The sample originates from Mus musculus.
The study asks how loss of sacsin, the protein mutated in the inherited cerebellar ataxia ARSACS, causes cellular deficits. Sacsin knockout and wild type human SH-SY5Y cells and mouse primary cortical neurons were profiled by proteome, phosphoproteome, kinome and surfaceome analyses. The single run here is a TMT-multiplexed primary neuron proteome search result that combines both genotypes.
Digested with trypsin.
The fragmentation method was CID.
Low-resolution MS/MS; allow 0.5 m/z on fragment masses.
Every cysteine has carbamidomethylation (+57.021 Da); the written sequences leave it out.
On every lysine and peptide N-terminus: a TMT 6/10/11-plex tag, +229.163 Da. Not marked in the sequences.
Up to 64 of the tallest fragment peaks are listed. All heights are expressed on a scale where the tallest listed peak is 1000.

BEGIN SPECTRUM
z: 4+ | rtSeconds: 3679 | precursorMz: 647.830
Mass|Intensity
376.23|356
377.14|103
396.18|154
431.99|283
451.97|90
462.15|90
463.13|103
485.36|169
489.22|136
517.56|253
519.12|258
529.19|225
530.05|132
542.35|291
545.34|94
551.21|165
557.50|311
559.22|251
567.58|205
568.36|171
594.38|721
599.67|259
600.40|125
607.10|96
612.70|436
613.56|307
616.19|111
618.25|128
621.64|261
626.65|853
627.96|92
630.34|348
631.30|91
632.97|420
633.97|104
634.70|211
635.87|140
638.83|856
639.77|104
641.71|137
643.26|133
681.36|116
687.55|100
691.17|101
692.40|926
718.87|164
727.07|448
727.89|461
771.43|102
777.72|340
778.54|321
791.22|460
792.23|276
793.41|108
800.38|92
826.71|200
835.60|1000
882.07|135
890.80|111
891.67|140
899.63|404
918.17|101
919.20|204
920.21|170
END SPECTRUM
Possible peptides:
- WLYVQDTCPLCHCHLK, 99%
PTMs: only the fixed ones
Molecular formula: C110[13C]8H180N28[15N]2O29S3
Explained intensity: 26%
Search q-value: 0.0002
Source protein: RING finger protein 145 (Rnf145, Q5SWK7)
Location: 564-579
Residues the ladder does not order: W1-L2, T7-H14
Annotated peaks: 835.60 (y11++), 692.40 (b3+), 632.97 (y13+++), 899.63 (y12++), 376.23 (y1+), 777.72 (y10++), 557.50 (y11+++), 529.19 (b2+), 489.22 (y2+), 377.14 (y1+ isotope)